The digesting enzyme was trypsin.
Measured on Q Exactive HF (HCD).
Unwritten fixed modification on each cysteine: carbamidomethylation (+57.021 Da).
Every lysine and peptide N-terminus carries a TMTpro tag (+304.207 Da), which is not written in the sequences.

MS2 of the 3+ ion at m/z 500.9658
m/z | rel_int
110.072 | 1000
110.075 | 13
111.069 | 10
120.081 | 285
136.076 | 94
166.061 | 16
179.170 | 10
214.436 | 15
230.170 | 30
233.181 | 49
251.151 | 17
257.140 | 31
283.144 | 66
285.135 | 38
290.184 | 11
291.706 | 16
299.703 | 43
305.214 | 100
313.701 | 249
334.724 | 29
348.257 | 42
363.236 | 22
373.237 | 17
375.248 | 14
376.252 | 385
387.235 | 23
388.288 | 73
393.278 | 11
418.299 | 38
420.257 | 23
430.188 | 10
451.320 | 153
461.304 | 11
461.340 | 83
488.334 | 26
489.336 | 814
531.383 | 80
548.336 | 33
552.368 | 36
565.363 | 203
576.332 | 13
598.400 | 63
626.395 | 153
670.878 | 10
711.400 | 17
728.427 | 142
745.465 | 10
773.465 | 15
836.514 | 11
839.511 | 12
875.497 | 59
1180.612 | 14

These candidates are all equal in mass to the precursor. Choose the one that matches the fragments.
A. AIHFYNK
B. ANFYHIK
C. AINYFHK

A, peptide AIHFYNK. A count of matched b and y ions gives 10 for A, 2 for B and 3 for C.

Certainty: 0.99
Identified fragments:
- 110.072: imm. H
- 489.336: b2
- 376.252: b1
- 120.081: imm. F
- 313.701: b3 2+
- 565.363: y2
- 451.320: y1
- 626.395: b3
- 728.427: y3
- 305.214: cleaved tag
- 136.076: imm. Y
- 461.340: a2
- 598.400: a3
- 875.497: y4
- 348.257: a1
- 285.135: int(HF)
- 548.336: y2-NH3
- 257.140: int(HF-CO)
- 387.235: b4 2+
- 251.151: int(IH)
- 711.400: y3-NH3
- 773.465: b4
- 745.465: a4